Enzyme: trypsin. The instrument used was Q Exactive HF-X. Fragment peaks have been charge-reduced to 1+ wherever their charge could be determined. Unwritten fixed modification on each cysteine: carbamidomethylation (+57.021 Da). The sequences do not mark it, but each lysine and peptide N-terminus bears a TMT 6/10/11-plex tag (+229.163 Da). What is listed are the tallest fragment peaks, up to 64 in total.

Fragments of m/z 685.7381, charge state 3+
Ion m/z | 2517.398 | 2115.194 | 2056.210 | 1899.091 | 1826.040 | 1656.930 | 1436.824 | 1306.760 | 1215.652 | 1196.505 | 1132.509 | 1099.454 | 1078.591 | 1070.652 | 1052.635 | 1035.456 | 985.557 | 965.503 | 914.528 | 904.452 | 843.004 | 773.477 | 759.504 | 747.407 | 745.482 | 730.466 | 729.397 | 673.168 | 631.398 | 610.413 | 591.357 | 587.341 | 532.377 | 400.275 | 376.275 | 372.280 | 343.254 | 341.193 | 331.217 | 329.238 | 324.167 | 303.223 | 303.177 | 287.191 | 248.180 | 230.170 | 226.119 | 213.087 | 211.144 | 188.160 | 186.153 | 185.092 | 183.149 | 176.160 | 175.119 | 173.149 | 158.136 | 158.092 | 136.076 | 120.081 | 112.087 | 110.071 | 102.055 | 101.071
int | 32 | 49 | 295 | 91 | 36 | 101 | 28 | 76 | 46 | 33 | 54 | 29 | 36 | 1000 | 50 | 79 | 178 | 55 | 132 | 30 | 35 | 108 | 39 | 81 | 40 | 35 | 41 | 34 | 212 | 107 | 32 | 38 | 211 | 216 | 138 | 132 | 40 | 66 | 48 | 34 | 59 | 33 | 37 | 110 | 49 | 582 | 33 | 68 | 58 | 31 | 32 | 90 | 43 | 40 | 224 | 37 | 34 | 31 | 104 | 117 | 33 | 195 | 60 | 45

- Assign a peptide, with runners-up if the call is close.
  GLPLYPDPSRVPGTK, firm

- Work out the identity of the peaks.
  {"immonium R-NH3": 112.087, "immonium Y": 136.076, "cleaved tag": 230.170, "b1": 287.191, "int. PSR": 341.193, "a2": 372.280, "y1": 376.275, "b2": 400.275, "b4": 610.413, "y4": 631.398, "y5": 730.466, "a5": 745.482, "b5": 773.477, "b7": 985.557, "y8-H2O": 1052.635, "y8": 1070.652}